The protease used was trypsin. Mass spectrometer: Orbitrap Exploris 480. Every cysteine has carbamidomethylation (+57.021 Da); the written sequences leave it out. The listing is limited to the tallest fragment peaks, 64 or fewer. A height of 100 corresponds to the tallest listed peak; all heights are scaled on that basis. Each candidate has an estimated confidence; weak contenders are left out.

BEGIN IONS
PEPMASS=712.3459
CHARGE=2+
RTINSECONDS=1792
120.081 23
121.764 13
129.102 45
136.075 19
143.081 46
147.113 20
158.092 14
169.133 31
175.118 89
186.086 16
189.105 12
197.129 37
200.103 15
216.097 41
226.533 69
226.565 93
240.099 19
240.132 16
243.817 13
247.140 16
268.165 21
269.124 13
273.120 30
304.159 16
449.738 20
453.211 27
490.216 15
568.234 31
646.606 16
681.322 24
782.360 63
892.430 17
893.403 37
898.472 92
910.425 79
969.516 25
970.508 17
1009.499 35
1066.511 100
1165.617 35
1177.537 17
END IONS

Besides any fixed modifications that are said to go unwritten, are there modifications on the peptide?
The answer is no.

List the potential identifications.
1. AASQGVQTIDYDR (99%)

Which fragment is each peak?
175.118 (y1 +R), 453.211 (y3 +YD), 568.234 (y4 +D), 681.322 (y5 +I), 782.360 (y6 +T), 910.425 (y7 +Q), 1009.499 (y8 +V), 1066.511 (y9 +G), 143.081 (b2 +AA), 158.092 (y1-NH3), 273.120 (y2-NH3), 892.430 (y7-H2O), 893.403 (y7-NH3), 1177.537 (y10-NH3), 186.086 (internal QG), 216.097 (internal SQ), 136.075 (imm. Y)